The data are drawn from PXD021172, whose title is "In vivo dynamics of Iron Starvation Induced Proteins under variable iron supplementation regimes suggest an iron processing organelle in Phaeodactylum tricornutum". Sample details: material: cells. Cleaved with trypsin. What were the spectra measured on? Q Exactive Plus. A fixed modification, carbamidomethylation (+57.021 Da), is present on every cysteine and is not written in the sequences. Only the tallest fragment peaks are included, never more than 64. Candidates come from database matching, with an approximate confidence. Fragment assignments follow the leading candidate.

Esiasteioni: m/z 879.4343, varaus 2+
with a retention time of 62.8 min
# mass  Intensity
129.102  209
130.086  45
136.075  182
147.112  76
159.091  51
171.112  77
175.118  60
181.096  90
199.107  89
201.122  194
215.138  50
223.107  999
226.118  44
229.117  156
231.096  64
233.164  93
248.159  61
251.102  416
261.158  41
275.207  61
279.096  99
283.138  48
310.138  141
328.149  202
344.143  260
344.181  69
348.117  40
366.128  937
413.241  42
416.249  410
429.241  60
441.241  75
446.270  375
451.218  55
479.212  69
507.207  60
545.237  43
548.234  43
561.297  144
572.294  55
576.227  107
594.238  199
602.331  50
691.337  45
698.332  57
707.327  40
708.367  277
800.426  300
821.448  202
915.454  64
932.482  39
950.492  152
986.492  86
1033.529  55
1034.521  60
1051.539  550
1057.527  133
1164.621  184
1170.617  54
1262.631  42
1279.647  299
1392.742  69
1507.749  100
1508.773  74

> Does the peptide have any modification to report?
No modification to report.

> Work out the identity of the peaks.
147.112  y1
275.207  y2
446.270  y4
561.297  y5
708.367  y6
821.448  y7
950.492  y8
1051.539  y9
1164.621  y10
1279.647  y11
1392.742  y12
1507.749  y13
251.102  b2
366.128  b3
479.212  b4
594.238  b5
707.327  b6
129.102  y1-H2O
130.086  y1-NH3
429.241  y4-NH3
691.337  y6-NH3
932.482  y8-H2O
1033.529  y9-H2O
1034.521  y9-NH3
1262.631  y11-NH3
348.117  b3-H2O
576.227  b5-H2O
223.107  a2
451.218  a4
201.122  internal-DL-CO
215.138  internal-IT
229.117  internal-DL
231.096  internal-TE
279.096  internal-YD
344.143  internal-DLD
344.181  internal-ITE
507.207  internal-YDLD
136.075  Y immonium

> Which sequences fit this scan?
1. SYDLDITEIFDGNKK: 0.99
Further peaks fit a co-eluting peptide: LFPTEIAADPTWPATK [z=2] - y2 248.159, b2 261.158, y4 416.249, y5 602.331, y7 800.426, y8 915.454, y9 986.492, y10 1057.527, y11 1170.617